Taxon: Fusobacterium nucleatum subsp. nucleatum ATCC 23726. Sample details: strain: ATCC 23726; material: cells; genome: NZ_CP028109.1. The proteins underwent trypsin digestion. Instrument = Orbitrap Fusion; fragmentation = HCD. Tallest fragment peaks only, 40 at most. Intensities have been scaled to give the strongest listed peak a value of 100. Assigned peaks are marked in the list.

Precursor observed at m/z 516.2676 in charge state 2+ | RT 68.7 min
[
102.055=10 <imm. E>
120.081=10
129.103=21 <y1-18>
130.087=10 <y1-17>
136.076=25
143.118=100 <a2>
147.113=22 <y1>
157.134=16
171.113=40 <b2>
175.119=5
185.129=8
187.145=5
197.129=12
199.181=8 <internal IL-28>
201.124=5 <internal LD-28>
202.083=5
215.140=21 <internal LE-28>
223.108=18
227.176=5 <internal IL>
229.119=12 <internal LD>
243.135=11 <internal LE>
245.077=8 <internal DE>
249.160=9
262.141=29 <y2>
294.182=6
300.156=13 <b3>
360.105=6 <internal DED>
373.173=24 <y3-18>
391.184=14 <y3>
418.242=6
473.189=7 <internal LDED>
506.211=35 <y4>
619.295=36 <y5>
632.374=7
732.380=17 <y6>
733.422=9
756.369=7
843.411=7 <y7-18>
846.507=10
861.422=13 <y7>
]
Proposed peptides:
1) GLEILDEDK | high
Formula: C44H74N10O18
Monoisotopic mass: 1030.5183 Da
Error: +2.3 ppm
Taxon: Fusobacterium nucleatum
Another precursor seems to contribute: AILTTIGVSR/2 at m/z 515.82, with 175.119 is y1; 185.129 is b2; 418.242 is y4; 632.374 is y6; 733.422 is y7; 846.507 is y8